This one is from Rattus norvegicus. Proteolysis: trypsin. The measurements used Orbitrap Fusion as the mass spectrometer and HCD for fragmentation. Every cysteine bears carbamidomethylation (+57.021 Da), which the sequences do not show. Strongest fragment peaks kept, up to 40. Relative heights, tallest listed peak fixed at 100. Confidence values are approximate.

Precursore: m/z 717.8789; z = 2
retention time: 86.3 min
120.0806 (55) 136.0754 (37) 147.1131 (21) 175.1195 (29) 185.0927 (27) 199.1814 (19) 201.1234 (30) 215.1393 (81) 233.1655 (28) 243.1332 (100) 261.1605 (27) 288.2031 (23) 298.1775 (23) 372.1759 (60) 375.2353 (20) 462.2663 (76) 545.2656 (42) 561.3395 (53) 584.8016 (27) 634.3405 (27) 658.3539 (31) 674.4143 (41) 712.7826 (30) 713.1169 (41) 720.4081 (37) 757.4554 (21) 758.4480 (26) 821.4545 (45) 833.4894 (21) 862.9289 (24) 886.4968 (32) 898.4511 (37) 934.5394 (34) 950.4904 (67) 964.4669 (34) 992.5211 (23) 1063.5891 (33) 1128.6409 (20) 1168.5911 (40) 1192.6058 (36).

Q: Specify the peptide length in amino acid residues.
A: Length: 12 residues.

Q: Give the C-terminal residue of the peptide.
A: Arginine (R)

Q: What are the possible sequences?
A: LEELEM(+15.99)LVSSLR
Probability correct: 0.99

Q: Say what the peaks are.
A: y1 at 175.1195; y2 at 288.2031; y3 at 375.2353; y4 at 462.2663; y5 at 561.3395; y6 at 674.4143; y7 at 821.4545; y8 at 950.4904; y9 at 1063.5891; y10 at 1192.6058; b2 at 243.1332; b3 at 372.1759; y7-CH4SO at 757.4554; y8-CH4SO at 886.4968; a2 at 215.1393; internal SL at 201.1234

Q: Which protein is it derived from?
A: Tenascin (Tnc, A0A8I6ARC1), residues 126 to 137 (not unique: other genes encoding it, 1).

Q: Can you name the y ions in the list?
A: y1, y2, y3, y4, y5, y6, y7, y8, y9 and y10.

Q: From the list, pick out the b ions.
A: b2 and b3.

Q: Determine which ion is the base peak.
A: The m/z 243.1332 peak is b2, meaning the first 2 residues (LE), charge 1+.